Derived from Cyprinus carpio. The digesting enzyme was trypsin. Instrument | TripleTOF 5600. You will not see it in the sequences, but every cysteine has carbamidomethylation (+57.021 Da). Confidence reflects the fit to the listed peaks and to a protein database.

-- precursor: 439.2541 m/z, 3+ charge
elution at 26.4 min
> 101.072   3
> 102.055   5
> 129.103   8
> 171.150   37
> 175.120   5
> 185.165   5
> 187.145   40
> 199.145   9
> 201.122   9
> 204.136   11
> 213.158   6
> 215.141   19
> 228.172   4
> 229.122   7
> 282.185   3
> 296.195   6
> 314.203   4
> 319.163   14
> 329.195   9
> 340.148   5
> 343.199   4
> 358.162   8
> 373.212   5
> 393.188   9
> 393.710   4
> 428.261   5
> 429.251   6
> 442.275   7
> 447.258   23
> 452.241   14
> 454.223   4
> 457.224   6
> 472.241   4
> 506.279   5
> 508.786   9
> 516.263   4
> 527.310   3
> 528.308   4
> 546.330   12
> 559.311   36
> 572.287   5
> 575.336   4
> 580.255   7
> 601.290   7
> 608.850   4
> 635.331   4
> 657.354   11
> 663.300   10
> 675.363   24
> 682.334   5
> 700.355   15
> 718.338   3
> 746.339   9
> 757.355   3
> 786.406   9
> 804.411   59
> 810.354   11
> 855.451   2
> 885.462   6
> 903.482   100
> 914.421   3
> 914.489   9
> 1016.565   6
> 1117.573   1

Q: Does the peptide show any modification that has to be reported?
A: No.

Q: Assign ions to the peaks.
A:
- y2, 204.136
- y3, 319.163
- y4, 447.258
- y5, 546.330
- y6, 675.363
- y7, 804.411
- y8, 903.482
- y8++, 452.241
- y9, 1016.565
- y9++, 508.786
- y10++, 559.311
- y10+++, 373.212
- y11++, 608.850
- b2, 199.145
- y1-H2O, 129.103
- y4-H2O, 429.251
- y6-H2O, 657.354
- y7-H2O, 786.406
- y7-H2O++, 393.710
- y8-H2O, 885.462
- b3-H2O, 282.185
- a2, 171.150
- TI-CO internal, 187.145
- VT internal, 201.122
- TI internal, 215.141
- VK internal, 228.172
- VE internal, 229.122
- VKD internal, 343.199
- VEE internal, 358.162
- EVKD internal, 472.241
- immonium E, 102.055

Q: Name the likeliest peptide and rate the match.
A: VVTIVEEVKDGK (almost certain)